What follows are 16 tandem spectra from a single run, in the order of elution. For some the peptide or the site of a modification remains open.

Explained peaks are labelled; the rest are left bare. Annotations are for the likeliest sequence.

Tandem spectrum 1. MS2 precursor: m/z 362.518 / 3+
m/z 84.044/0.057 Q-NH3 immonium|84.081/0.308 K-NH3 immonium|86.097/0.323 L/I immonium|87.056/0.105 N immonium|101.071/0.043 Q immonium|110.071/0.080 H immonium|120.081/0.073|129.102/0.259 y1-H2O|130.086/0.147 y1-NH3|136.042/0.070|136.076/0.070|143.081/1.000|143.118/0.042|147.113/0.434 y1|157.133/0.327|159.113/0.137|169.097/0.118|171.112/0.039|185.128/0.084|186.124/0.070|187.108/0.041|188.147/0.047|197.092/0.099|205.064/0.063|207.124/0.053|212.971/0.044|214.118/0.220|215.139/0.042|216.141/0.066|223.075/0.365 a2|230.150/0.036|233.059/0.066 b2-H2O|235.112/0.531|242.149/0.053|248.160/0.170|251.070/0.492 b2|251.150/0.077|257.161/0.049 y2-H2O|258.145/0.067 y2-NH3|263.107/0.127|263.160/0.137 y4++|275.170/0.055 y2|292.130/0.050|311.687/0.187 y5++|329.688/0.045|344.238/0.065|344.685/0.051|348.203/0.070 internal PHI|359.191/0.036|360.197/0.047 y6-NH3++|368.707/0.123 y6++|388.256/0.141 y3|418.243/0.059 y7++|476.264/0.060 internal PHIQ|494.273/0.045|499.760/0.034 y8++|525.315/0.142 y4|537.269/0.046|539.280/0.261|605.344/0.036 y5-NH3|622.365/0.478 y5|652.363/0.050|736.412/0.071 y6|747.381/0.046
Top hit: SM[+31.9898]VNPHIQK
Certainty: probable, 90%
Mods: dioxidation on M2
Theoretical neutral mass: 1084.5335 Da
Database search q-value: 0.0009
Species: Bos taurus

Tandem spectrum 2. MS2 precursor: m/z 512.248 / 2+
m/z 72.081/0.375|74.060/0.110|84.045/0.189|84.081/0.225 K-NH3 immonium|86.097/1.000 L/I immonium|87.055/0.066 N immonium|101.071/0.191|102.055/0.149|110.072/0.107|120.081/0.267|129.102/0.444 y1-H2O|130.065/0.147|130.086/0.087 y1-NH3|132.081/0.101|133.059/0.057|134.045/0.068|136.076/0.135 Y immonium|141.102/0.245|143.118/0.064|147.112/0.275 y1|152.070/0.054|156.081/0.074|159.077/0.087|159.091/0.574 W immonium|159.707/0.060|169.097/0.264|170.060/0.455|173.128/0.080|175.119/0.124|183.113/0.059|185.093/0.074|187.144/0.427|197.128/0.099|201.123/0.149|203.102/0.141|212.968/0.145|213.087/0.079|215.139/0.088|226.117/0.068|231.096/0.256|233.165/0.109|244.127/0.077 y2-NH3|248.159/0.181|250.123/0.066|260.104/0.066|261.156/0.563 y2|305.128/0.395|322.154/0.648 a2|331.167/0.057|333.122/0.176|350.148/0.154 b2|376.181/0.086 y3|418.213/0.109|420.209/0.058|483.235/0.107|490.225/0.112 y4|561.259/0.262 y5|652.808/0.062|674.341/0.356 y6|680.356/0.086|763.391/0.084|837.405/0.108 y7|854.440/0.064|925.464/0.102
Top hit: WYLANN[+0.9840]NK
Certainty: probable, 95%
Mods: deamidation on N6
Theoretical neutral mass: 1022.4821 Da
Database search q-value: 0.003
Species: Bos taurus

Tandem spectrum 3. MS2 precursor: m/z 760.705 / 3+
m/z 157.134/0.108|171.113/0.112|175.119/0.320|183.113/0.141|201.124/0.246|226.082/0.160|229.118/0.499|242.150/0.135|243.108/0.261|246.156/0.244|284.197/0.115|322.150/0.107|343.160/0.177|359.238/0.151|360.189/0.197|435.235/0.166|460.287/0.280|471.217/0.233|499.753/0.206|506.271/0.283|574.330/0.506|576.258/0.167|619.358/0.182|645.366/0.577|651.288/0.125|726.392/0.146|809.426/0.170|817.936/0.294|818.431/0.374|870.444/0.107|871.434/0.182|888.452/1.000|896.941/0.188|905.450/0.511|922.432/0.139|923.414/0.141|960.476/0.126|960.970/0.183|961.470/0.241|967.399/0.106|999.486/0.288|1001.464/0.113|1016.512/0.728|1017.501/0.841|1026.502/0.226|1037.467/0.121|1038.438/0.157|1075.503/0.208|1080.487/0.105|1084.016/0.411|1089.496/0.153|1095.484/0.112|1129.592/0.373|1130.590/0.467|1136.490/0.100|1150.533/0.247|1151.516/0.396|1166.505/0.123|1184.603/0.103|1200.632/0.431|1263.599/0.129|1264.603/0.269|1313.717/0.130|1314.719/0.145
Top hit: no confident match

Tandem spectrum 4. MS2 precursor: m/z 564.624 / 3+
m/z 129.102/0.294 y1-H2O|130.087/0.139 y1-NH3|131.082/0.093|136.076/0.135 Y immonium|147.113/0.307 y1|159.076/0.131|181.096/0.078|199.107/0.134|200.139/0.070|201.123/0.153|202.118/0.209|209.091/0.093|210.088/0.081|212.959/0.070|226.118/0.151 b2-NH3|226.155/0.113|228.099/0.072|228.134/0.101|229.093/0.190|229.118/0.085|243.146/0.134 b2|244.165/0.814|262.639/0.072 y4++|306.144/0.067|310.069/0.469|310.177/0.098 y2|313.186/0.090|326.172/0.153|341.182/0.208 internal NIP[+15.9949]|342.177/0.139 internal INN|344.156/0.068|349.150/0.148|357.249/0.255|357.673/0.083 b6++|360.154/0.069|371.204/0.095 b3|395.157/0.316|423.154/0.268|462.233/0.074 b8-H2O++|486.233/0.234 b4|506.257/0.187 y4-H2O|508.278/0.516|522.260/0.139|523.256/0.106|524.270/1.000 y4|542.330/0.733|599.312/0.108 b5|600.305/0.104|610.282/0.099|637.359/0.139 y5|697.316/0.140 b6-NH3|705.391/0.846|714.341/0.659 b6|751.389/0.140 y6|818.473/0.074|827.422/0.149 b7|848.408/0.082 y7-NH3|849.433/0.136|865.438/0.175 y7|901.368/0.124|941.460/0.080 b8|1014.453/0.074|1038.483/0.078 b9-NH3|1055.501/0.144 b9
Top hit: NKQDLDINNIP[+15.9949]TYK
Certainty: favoured, 70%
Alternative assignments: something unlisted - outside chance, 30%

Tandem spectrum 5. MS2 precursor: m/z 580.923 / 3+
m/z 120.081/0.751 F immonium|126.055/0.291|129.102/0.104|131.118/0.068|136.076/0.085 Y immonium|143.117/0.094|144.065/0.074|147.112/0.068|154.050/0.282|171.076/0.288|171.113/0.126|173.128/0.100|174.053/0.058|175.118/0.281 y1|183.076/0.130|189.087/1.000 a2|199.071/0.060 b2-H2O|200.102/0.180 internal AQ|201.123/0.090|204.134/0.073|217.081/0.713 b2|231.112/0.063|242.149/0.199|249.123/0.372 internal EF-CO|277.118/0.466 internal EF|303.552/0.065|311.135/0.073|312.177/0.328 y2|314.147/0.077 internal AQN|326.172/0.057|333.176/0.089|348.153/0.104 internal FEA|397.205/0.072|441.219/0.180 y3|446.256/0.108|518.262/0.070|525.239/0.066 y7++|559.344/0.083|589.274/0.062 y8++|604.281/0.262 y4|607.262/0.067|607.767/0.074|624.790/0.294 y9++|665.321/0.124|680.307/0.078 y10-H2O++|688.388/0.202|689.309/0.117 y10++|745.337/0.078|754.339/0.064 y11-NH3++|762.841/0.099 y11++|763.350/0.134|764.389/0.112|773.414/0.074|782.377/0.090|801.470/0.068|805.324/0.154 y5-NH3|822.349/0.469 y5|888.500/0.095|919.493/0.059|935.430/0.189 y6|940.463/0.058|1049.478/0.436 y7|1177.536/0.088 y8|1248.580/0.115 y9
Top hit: SEFEAQNIW[+31.9898]YEHR
Certainty: probable, 90%
Mods: dioxidation on W9
Theoretical neutral mass: 1739.7540 Da
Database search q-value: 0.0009
Species: Bos taurus

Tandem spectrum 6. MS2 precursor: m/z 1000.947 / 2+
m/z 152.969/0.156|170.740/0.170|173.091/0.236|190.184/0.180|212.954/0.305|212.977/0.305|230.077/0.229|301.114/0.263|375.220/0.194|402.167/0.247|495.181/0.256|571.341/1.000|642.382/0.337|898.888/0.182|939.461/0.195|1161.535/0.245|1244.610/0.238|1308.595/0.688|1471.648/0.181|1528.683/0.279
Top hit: unidentified

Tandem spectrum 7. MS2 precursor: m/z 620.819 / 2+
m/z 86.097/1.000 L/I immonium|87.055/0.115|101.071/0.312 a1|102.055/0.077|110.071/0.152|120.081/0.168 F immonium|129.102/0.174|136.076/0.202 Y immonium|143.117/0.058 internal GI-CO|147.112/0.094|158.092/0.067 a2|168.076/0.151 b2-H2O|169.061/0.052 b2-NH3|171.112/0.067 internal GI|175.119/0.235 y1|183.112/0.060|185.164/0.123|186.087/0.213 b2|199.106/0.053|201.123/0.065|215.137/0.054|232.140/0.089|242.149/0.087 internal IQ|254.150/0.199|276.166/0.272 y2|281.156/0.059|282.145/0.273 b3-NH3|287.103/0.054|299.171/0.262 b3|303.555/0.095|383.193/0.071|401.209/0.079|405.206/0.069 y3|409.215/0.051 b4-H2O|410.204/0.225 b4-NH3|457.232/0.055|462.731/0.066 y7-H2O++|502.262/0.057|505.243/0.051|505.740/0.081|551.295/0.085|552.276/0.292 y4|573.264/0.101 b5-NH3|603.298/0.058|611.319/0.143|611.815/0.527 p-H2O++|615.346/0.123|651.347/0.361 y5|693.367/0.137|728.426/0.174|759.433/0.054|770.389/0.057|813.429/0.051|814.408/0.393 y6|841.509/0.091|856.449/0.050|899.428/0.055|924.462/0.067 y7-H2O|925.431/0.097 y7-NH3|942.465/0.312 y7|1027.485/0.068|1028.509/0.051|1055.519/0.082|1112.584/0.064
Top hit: QGIQYVFQ[+0.9840]TR
Certainty: secure, 99%
Mods: deamidation on Q8
Theoretical neutral mass: 1239.6248 Da
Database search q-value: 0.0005
Species: Bos taurus

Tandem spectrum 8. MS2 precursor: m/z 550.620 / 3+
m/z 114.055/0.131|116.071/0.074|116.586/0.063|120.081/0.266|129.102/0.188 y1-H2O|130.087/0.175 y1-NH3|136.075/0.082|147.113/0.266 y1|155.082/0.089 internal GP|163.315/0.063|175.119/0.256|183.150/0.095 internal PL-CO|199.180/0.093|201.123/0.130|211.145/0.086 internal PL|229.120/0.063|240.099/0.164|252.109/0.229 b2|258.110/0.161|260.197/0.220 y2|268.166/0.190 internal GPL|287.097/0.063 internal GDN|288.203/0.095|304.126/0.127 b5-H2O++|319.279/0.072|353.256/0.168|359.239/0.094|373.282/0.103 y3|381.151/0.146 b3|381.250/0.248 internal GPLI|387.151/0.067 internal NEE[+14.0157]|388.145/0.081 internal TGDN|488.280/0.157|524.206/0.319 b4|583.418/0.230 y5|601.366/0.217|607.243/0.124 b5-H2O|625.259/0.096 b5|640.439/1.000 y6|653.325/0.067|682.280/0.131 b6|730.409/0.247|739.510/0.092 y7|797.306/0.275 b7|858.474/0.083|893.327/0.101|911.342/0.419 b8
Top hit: HNEE[+14.0157]TGDNVGPLIIK
Certainty: favoured, 80%
Alternative assignments: HNE[+14.0157]ETGDNVGPLIIK - outside chance, 10%
Species: Bos taurus

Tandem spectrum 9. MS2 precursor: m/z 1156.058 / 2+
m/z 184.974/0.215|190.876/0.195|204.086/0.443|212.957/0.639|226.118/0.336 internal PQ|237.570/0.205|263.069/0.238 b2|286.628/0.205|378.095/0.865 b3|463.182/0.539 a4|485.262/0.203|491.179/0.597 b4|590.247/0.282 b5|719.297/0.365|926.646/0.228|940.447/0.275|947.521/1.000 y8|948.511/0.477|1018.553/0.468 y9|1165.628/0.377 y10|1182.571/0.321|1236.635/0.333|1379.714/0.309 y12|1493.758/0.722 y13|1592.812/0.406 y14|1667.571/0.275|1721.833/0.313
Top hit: DM[+15.9949]DLVEVNE[+14.0157]AFAPQYLAVEK
Certainty: probable, 85%
Alternative assignments: something unlisted - outside chance, 15%
Mods: oxidation on M2 and methylation on E9
Theoretical neutral mass: 2310.1090 Da
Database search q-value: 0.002
Species: Bos taurus

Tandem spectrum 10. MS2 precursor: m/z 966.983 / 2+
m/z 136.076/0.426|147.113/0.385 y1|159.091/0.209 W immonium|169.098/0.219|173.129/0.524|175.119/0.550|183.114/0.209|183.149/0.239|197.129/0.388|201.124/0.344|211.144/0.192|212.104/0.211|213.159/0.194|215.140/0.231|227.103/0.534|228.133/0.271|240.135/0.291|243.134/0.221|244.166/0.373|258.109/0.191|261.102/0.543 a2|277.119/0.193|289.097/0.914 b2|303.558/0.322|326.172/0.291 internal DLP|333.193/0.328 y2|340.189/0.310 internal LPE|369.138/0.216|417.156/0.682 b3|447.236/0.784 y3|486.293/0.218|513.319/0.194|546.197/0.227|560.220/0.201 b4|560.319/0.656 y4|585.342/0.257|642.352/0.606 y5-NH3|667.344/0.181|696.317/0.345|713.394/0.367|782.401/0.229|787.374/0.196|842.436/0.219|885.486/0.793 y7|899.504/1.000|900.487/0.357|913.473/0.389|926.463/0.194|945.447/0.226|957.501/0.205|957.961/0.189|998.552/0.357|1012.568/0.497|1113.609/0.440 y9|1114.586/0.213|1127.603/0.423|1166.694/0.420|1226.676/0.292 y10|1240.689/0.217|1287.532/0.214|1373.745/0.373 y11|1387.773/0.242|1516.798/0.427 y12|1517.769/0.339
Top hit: NC[+71.0371]QE[+14.0157]FLDLPEVINWK
Certainty: uncertain, 45%
Alternative assignments: NC[+71.0371]QEFLDLPE[+14.0157]VINWK - outside chance, 35%; NC[+71.0371]QEFLD[+14.0157]LPEVINWK - outside chance, 5%; something unlisted - outside chance, 15%

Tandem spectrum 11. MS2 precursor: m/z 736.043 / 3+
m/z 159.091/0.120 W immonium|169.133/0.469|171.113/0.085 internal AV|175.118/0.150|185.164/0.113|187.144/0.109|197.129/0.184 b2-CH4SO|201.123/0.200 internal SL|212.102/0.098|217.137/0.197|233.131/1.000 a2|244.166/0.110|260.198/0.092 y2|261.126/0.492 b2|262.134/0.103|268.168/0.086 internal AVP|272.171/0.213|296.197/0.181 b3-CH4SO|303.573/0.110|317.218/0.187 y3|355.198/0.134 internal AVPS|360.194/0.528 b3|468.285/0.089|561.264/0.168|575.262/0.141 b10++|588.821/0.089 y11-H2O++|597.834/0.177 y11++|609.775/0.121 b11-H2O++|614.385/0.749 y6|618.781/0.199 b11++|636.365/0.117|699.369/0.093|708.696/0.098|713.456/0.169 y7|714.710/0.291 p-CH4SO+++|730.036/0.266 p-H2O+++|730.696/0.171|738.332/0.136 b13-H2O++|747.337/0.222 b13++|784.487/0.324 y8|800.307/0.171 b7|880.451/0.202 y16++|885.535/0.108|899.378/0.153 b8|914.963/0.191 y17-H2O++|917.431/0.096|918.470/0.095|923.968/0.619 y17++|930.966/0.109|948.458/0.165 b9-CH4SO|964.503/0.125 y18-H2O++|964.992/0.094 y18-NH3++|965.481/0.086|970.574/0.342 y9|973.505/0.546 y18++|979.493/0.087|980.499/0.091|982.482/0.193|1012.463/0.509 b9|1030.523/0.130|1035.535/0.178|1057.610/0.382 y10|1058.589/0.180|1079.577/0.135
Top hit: M[+15.9949]LVSSEDVLHSWAVPSLGLK with a sodium ion in place of a proton (+21.982 Da) (unlocalised)
Certainty: probable, 90%

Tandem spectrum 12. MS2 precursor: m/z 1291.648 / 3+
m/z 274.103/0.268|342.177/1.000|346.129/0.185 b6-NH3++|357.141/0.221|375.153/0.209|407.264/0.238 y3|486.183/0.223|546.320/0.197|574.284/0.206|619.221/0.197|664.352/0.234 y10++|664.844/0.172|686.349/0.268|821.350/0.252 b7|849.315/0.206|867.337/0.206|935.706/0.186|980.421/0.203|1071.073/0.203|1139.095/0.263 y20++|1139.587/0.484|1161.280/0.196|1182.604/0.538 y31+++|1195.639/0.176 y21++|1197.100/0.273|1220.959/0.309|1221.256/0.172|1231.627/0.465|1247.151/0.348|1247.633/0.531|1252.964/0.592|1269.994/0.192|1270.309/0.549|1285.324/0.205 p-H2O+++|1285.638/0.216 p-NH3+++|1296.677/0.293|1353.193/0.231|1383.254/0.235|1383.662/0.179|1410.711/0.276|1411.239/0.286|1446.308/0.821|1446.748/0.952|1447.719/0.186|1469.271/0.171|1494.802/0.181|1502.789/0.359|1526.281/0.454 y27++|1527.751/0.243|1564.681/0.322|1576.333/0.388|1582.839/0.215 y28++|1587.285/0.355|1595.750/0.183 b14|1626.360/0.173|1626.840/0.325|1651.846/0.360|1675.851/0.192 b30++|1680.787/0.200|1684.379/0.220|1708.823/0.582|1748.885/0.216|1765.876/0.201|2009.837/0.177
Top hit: DPNPM[+15.9949]HIDATFNIIGPGLVLSNPDRPC[+71.0371]HQIDLFK with an M+1 precursor
Certainty: uncertain, 50%
Alternative assignments: something unlisted - uncertain, 50%

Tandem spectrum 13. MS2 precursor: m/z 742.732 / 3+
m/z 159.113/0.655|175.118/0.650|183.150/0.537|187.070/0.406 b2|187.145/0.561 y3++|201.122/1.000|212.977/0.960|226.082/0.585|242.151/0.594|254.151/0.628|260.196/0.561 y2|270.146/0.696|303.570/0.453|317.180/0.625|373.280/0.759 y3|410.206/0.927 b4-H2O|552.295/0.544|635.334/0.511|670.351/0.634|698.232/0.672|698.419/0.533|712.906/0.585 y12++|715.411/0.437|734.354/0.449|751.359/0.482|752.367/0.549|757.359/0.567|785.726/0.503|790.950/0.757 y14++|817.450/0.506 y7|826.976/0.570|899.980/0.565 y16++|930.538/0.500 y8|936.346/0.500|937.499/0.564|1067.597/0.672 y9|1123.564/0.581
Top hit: EGLQM[+15.9949]AVGPFLHILESN[+0.9840]LLK
Certainty: probable, 85%
Alternative assignments: something unlisted - outside chance, 15%
Mods: oxidation on M5 and deamidation on N17
Theoretical neutral mass: 2225.1766 Da
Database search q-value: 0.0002
Species: Bos taurus

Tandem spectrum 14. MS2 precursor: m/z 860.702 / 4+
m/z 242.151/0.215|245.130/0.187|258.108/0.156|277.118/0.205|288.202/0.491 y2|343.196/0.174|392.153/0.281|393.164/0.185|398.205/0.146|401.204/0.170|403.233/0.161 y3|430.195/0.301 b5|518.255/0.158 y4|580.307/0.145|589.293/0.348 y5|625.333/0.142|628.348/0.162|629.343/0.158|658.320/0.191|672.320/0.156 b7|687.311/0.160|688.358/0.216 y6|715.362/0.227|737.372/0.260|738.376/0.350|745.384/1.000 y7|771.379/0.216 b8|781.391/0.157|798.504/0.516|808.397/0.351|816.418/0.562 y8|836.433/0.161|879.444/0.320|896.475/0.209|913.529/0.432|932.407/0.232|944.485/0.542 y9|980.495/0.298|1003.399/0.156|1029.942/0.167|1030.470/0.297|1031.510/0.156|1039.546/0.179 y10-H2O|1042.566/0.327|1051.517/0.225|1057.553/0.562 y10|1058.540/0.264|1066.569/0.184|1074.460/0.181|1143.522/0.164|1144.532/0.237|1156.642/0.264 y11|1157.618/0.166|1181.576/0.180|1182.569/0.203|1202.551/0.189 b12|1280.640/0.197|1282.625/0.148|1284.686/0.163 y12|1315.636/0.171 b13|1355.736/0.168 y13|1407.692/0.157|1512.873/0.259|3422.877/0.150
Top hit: GSDVALEVMDNALLALQGP[+15.9949]TAAQVLQAGVADDLR with an M+2 precursor
Certainty: favoured, 70%
Alternative assignments: GSDVALEVM[+15.9949]DNALLALQGPTAAQVLQAGVADDLR with an M+2 precursor - outside chance, 15%; something unlisted - outside chance, 15%
Species: Bos taurus

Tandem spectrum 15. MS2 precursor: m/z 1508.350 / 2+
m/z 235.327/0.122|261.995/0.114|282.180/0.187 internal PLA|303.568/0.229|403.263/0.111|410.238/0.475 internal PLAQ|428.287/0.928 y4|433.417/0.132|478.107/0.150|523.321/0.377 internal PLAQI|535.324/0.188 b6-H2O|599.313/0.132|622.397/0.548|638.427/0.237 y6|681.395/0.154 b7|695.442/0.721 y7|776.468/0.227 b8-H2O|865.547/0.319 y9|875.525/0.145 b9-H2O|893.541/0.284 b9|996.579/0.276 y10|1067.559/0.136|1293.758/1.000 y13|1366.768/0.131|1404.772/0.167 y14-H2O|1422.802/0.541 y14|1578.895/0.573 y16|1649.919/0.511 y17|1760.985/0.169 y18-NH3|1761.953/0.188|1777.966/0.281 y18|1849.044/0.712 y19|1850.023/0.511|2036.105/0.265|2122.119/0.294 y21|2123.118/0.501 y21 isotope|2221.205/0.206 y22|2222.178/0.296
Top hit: GLTPLAQIVSWAQAGVEPSIMGIGPIPAIK with an M+1 precursor
Certainty: probable, 85%
Alternative assignments: something unlisted - outside chance, 15%
Mods: none
Theoretical neutral mass: 3013.6675 Da
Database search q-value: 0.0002
Species: Bos taurus

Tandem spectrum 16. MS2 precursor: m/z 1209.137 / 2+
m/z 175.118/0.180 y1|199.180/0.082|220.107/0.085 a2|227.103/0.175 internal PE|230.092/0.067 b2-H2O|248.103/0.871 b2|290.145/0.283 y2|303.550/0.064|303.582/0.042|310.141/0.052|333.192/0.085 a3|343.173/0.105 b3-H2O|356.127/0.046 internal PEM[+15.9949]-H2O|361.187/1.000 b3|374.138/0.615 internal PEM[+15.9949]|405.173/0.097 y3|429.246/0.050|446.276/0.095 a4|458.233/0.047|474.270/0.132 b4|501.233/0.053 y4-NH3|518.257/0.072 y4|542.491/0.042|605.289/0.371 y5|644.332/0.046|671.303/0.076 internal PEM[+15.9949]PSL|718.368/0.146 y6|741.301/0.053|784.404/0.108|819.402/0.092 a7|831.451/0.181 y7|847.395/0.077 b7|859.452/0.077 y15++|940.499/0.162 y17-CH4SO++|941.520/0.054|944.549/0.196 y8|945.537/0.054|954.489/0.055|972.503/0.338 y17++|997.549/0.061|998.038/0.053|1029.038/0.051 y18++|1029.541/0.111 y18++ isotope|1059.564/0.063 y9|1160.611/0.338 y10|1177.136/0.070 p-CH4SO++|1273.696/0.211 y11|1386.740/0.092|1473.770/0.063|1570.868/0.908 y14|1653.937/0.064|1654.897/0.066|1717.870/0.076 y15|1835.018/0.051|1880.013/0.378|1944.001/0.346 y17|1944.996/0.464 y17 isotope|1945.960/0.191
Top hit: GW[+3.9949]ILPEM[+15.9949]PSLITDILLSLDDR
Certainty: probable, 90%
Mods: oxidation to kynurenine on W2 and oxidation on M7
Theoretical neutral mass: 2416.2560 Da
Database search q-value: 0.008
Species: Bos taurus

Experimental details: The origin of the sample is Bos taurus. The sample: strain: German Holstein; material: kidney cortex and medulla; medium: total mixed ration, 15% crude protein. Protease used: trypsin. Tandem mass spectra were obtained on Q Exactive HF.